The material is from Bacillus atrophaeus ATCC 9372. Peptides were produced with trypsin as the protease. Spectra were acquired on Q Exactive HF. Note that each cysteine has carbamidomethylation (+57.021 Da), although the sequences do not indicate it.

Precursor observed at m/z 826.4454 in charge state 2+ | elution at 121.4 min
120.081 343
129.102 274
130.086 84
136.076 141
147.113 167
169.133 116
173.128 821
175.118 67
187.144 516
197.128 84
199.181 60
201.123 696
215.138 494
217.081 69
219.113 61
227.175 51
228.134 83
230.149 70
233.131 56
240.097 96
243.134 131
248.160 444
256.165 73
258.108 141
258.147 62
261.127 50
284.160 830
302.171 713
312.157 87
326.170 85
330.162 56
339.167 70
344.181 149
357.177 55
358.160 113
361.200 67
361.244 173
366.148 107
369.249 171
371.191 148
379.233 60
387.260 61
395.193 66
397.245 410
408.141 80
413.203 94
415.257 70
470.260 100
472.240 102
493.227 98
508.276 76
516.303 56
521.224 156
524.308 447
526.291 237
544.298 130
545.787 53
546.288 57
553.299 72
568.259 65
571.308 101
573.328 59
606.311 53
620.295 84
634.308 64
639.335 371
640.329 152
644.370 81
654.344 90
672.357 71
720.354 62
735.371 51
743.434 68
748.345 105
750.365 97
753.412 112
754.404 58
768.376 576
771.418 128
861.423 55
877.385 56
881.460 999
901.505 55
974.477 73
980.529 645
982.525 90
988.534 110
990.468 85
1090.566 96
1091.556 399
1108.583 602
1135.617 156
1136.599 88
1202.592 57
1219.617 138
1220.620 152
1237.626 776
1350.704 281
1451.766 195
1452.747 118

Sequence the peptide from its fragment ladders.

The neutral mass of the precursor (m/z 826.4454, 2+) is 1650.876 Da.

The y ladder begins at 19.018 (water plus a proton) and is read from the C-terminus:
y1 147.113: +128.095 = K
y2 248.160: +101.047 = T
y3 361.244: +113.084 = L/I
y4 524.308: +163.064 = Y
y5 639.335: +115.027 = D
y6 768.376: +129.041 = E
y7 881.460: +113.084 = L/I
y8 980.529: +99.069 = V
y9 1108.583: +128.054 = Q
y10 1237.626: +129.043 = E
y11 1350.704: +113.078 = L/I
y12 1451.766: +101.062 = T
Interval from the last y ion to the full peptide (MH+): 200.12 = a gap that could be L/I + S, or T + V

Reading from the N-terminal end, the b series starts at a proton (1.007):
b2 201.123: +200.116 = a gap that could be L/I + S, or T + V
b3 302.171: +101.048 = T
b4 415.257: +113.086 = L/I
b5 544.298: +129.041 = E
b6 672.357: +128.059 = Q
b7 771.418: +99.061 = V

From these steps alone: [gap 200.116]TLEQVLEDYLTK. Any L could be I.

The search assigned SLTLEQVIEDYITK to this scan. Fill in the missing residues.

SL weighs 200.116, for the gap of 200.116.
Peptide mass: 1650.872 Da (calculated).

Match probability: 99%
Assignments: 147.113: y1+ | 248.160: y2+ | 361.244: y3+ | 524.308: y4+ | 639.335: y5+ | 768.376: y6+ | 881.460: y7+ | 980.529: y8+ | 1108.583: y9+ | 1237.626: y10+ | 1350.704: y11+ | 1451.766: y12+ | 201.123: b2+ | 302.171: b3+ | 415.257: b4+ | 544.298: b5+ | 672.357: b6+ | 771.418: b7+ | 129.102: y1-H2O+ | 130.086: y1-NH3+ | 230.149: y2-H2O+ | 750.365: y6-H2O+ | 1090.566: y9-H2O+ | 1091.556: y9-NH3+ | 545.787: y9-H2O++ | 546.288: y9-NH3++ | 1219.617: y10-H2O+ | 284.160: b3-H2O+ | 397.245: b4-H2O+ | 526.291: b5-H2O+ | 654.344: b6-H2O+ | 753.412: b7-H2O+ | 754.404: b7-NH3+ | 173.128: a2+ | 387.260: a4+ | 516.303: a5+ | 743.434: a7+ | 187.144: internal LT-CO | 197.128: internal LT-H2O | 215.138: internal LT | 228.134: internal QV | 240.097: internal EQ-H2O | 243.134: internal LE | 258.108: internal EQ | 326.170: internal TLE-H2O | 339.167: internal EQV-H2O | 344.181: internal TLE | 357.177: internal EQV | 358.160: internal IED | 371.191: internal LEQ | 408.141: internal EDY | 470.260: internal LEQV | 472.240: internal TLEQ | 493.227: internal DYIT | 521.224: internal IEDY | 136.076: imm(Y) | 1220.620: y10-H2O+ isotope